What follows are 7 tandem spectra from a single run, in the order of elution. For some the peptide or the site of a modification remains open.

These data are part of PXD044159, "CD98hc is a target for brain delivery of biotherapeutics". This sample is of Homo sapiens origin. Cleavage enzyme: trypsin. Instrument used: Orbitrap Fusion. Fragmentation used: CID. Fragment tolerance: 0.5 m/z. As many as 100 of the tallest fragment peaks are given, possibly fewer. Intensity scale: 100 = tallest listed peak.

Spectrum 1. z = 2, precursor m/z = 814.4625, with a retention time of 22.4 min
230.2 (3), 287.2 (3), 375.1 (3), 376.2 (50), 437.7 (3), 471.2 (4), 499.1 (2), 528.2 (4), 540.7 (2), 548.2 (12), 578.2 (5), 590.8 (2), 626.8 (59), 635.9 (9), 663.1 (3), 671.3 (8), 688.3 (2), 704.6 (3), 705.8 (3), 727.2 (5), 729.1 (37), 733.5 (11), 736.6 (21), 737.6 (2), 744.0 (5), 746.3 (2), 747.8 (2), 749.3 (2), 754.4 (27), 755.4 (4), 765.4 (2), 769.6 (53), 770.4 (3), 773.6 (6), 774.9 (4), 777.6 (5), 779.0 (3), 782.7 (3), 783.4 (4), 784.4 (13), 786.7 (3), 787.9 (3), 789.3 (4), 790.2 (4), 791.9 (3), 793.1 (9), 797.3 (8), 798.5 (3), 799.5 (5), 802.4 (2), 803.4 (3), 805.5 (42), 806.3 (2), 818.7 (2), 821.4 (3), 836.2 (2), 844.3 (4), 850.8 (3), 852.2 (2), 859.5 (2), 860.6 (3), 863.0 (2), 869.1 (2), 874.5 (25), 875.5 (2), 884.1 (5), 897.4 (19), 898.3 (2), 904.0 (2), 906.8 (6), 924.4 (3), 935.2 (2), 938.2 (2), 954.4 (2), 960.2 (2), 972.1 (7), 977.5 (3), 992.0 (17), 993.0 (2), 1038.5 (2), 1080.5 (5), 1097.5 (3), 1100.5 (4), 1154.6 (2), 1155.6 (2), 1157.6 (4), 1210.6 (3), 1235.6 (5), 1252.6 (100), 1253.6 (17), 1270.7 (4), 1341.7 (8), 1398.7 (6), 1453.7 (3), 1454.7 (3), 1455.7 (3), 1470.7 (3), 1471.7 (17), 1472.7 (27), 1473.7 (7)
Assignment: (+229.16)-GPSGPQ(+0.98)GIRGDK(+229.16) (very high)
PTMs: a TMT 6/10/11-plex tag on the N-terminus, deamidation on Q6 and a TMT 6/10/11-plex tag on K12; Precursor mass error: +0.6 ppm; Protein's organism: Homo sapiens
Fragment assignments: 376.2: y1; 548.2: y3; 874.5: y6; 437.7: y6^2+; 1100.5: y8; 1157.6: y9; 1341.7: y11; 671.3: y11^2+; 287.2: b1; 471.2: b3; 528.2: b4; 754.4: b6; 924.4: b8; 1080.5: b9; 1252.6: b11; 626.8: b11^2+; 799.5: y5-H2O; 1235.6: b11-NH3; 805.5: parent-H2O^2+; 755.4: b6 M+1; 875.5: y6 M+1; 1253.6: b11 M+1

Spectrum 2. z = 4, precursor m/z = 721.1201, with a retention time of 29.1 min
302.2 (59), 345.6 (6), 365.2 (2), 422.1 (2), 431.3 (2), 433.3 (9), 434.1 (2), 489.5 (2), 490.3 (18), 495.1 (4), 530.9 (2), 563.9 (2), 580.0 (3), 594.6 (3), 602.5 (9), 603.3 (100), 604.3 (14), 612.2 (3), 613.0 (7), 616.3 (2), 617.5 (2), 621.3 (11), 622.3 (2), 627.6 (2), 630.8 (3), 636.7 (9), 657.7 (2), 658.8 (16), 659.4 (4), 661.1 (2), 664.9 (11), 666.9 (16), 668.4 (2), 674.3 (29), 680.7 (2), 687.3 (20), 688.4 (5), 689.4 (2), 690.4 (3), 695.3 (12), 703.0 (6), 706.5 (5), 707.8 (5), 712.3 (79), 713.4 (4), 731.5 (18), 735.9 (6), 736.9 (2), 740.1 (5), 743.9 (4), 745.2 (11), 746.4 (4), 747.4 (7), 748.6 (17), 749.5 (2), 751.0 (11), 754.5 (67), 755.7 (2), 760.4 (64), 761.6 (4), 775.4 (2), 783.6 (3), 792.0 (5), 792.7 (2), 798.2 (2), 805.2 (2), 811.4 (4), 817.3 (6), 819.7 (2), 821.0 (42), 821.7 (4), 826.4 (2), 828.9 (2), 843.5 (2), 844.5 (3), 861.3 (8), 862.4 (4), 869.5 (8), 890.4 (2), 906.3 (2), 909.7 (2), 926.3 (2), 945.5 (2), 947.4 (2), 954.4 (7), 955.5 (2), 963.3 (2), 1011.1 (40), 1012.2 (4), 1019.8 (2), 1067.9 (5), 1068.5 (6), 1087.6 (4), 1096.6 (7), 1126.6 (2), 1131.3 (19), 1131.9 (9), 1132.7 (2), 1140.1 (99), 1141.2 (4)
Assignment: (+229.16)-GEPGPQGHAGAQGPP(+15.99)GPP(+15.99)GINGSP(+15.99)GGK(+229.16) (moderate)
Fragment assignments: 433.3: y2; 490.3: y3; 603.3: y4; 302.2: y4^2+; 690.4: y5; 747.4: y6; 861.3: y7; 621.3: y11^2+; 706.5: y13^2+; 754.5: y14^2+; 658.8: b12^2+; 687.3: b13^2+; 735.9: b14^2+; 821.0: b16^2+; 869.5: b17^2+; 954.4: b19^2+; 1011.1: b20^2+; 1096.6: b22^2+; 1140.1: b23^2+; 1131.3: b23-H2O^2+; 434.1: y2 M+1; 604.3: y4 M+1; 862.4: y7 M+1

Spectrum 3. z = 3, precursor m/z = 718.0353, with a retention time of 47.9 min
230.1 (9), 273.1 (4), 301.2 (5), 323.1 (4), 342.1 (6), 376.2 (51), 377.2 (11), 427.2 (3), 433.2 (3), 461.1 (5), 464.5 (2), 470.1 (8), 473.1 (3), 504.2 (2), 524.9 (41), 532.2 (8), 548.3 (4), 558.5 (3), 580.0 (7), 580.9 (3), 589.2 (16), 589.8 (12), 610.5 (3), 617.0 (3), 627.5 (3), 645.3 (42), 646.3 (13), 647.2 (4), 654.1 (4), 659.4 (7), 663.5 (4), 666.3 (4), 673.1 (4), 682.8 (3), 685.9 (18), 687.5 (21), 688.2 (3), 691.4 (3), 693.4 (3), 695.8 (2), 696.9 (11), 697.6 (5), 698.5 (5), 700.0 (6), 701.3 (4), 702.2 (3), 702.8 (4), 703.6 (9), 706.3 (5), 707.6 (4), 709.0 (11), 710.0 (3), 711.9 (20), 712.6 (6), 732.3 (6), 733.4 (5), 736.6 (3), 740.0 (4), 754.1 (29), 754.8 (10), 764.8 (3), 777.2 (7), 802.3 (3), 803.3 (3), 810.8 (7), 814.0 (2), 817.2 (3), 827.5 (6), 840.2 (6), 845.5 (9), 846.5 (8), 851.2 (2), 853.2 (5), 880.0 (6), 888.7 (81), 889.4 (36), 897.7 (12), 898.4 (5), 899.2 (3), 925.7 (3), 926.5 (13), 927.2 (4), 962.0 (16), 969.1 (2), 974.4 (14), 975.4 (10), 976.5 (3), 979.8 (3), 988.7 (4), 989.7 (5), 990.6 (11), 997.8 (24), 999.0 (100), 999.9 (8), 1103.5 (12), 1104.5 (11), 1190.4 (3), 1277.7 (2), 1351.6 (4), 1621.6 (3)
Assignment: (+229.16)-AC(+57.02)ALSIEESC(+57.02)RPGDK(+229.16) via the M+1 peak (high)
PTMs: a TMT 6/10/11-plex tag on the N-terminus, carbamidomethylation on C2, carbamidomethylation on C10 and a TMT 6/10/11-plex tag on K15; Protein's organism: Homo sapiens
Fragment assignments: 376.2: y1; 548.3: y3; 524.9: y7^2+; 589.2: y8^2+; 301.2: b1; 532.2: b3; 732.3: b5; 845.5: b6; 974.4: b7; 1103.5: b8; 1190.4: b9; 888.7: b14^2+; 827.5: b6-H2O; 273.1: a1; 433.2: a2; 504.2: a3; 645.3: y4 or b4; 754.1: y11^2+ or b11^2+; 711.9: parent-H2O^3+; 377.2: y1 M+1; 975.4: b7 M+1; 1104.5: b8 M+1

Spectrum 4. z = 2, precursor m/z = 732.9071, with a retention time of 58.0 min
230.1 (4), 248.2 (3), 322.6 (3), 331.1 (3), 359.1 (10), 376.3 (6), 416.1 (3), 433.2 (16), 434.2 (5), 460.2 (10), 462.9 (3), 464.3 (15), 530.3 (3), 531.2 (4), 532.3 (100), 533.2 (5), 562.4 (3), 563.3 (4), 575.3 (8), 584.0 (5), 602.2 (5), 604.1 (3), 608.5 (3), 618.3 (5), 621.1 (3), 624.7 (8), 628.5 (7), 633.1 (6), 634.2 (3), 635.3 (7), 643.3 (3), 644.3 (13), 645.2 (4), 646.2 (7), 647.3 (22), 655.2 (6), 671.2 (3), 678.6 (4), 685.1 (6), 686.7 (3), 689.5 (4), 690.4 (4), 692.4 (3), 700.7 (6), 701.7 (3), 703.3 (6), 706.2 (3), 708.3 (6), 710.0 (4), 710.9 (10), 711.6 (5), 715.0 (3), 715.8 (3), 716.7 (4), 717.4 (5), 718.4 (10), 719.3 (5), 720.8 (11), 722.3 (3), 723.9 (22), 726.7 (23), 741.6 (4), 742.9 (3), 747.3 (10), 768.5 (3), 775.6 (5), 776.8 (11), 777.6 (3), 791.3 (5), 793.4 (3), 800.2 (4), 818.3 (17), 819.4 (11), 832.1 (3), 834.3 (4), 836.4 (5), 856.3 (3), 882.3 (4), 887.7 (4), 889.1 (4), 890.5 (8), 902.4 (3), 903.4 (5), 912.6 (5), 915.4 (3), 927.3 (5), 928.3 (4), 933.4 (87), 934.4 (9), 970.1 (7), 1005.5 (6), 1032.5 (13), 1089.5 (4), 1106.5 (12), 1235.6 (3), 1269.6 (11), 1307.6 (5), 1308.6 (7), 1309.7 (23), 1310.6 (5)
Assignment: (+229.16)-ETWTAN(+0.98)VGK(+229.16) (very high)
PTMs: a TMT 6/10/11-plex tag on the N-terminus, deamidation on N6 and a TMT 6/10/11-plex tag on K9; Precursor mass error: -2.0 ppm; Protein's organism: Homo sapiens
Fragment assignments: 376.3: y1; 433.2: y2; 532.3: y3; 647.3: y4; 718.4: y5; 819.4: y6; 1005.5: y7; 1106.5: y8; 359.1: b1; 460.2: b2; 646.2: b3; 747.3: b4; 818.3: b5; 933.4: b6; 1032.5: b7; 915.4: b6-H2O; 331.1: a1; 618.3: a3; 723.9: parent-H2O^2+; 434.2: y2 M+1; 533.2: y3 M+1; 934.4: b6 M+1

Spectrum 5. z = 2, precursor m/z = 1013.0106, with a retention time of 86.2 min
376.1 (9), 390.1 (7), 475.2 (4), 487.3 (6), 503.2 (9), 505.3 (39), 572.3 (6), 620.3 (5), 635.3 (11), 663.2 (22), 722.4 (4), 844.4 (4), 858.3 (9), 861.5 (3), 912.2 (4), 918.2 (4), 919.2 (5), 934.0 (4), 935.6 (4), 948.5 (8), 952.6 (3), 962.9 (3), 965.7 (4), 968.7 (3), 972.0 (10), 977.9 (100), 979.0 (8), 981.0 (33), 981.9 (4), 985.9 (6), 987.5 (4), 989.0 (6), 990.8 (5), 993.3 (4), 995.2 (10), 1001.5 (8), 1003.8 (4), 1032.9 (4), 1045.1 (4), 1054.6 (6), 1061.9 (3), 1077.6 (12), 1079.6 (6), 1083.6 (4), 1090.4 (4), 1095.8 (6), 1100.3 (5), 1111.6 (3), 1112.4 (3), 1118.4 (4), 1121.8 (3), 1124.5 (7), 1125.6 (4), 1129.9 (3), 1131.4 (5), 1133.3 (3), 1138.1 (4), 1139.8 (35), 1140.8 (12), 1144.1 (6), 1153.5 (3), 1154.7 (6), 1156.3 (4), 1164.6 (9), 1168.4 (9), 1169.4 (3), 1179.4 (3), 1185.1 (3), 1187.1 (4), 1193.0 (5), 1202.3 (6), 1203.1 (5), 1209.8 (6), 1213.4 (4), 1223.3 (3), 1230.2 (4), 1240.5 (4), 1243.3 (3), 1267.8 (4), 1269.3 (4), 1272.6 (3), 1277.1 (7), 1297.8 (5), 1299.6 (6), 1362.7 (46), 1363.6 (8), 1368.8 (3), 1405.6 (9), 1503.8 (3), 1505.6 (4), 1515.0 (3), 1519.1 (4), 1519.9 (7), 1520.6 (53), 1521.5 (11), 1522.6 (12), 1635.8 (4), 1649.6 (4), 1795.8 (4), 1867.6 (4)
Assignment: (+229.16)-C(+57.02)IC(+57.02)PPGYSLQN(+0.98)EK(+229.16) (very high)
PTMs: a TMT 6/10/11-plex tag on the N-terminus, carbamidomethylation on C1, carbamidomethylation on C3, deamidation on N11 and a TMT 6/10/11-plex tag on K13; Precursor mass error: -2.3 ppm; Protein's organism: Homo sapiens
Fragment assignments: 376.1: y1; 505.3: y2; 620.3: y3; 861.5: y5; 948.5: y6; 1111.6: y7; 1168.4: y8; 1362.7: y10; 1522.6: y11; 1635.8: y12; 390.1: b1; 503.2: b2; 663.2: b3; 1077.6: b7; 1164.6: b8; 1405.6: b10; 1520.6: b11; 1649.6: b12; 487.3: y2-H2O; 844.4: y5-NH3; 1505.6: y11-NH3; 475.2: a2; 635.3: a3; 1169.4: y8 M+1; 1363.6: y10 M+1; 1521.5: b11 M+1

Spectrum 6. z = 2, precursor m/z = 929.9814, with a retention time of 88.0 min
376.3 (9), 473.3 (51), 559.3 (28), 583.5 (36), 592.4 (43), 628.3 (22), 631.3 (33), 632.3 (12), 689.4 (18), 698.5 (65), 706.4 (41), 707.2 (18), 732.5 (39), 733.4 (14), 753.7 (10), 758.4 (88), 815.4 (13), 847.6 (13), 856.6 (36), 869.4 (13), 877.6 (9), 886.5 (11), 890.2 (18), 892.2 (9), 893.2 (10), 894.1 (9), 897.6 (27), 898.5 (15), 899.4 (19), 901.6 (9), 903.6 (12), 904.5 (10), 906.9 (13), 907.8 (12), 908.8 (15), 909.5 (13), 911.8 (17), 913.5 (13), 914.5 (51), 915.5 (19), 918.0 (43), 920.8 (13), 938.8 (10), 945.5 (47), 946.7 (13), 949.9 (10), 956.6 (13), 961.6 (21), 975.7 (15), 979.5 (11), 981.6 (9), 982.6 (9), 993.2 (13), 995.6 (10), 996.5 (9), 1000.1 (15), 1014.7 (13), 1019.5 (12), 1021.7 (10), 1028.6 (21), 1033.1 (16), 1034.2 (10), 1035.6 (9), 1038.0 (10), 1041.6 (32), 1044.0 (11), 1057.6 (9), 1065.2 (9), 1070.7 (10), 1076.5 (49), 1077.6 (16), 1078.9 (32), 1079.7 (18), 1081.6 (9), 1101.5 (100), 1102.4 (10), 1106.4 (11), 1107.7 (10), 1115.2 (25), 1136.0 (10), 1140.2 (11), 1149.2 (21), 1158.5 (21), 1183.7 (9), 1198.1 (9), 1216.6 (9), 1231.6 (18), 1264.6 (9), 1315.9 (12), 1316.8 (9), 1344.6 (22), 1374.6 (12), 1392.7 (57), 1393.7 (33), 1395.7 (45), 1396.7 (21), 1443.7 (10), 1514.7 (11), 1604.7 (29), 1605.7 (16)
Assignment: (+229.16)-GEVGADGVP(+15.99)GFP(+15.99)GLP(+15.99)GR (low)
Fragment assignments: 628.3: y6; 945.5: y9; 473.3: y9^2+; 1101.5: y11; 1216.6: y12; 1443.7: y15; 758.4: b6; 815.4: b7; 914.5: b8; 1231.6: b11; 1514.7: b14; 1344.6: y14 or b12; 920.8: parent-H2O^2+; 915.5: b8 M+1; 1102.4: y11 M+1

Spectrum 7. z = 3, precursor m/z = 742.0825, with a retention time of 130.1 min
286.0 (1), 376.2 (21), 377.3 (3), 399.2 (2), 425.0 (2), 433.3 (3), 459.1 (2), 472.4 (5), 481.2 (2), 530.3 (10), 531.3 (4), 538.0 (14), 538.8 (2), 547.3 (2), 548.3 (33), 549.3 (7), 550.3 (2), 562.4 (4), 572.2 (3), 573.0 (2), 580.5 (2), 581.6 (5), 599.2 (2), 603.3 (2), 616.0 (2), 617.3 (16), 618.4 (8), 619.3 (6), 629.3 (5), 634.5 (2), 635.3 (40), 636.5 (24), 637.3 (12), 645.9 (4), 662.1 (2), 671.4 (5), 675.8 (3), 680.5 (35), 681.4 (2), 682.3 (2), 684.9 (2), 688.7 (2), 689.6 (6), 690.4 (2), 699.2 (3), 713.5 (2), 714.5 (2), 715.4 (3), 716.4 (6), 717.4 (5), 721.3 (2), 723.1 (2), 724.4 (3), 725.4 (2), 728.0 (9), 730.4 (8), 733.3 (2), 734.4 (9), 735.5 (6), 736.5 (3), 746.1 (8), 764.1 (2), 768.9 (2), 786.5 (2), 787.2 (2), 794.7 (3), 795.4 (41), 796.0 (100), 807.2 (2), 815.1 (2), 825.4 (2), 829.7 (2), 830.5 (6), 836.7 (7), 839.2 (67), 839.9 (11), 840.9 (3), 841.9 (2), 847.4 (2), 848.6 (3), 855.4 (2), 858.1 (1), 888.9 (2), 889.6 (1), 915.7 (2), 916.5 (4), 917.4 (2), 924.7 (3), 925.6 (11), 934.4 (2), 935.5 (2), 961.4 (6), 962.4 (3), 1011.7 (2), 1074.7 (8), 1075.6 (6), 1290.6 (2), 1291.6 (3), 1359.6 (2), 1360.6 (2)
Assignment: (+229.16)-TVTETSLLSESLVSN(+0.98)GK(+229.16) (high)
PTMs: a TMT 6/10/11-plex tag on the N-terminus, deamidation on N15 and a TMT 6/10/11-plex tag on K17; Precursor mass error: +0.2 ppm; Protein's organism: Homo sapiens
Fragment assignments: 376.2: y1; 433.3: y2; 548.3: y3; 635.3: y4; 734.4: y5; 961.4: b7; 1074.7: b8; 538.0: b8^2+; 645.9: b10^2+; 795.4: b13^2+; 839.2: b14^2+; 530.3: y3-H2O; 617.3: y4-H2O; 716.4: y5-H2O; 680.5: b11-H2O^2+; 377.3: y1 M+1; 549.3: y3 M+1; 618.4: y4-H2O M+1; 962.4: b7 M+1; 1075.6: b8 M+1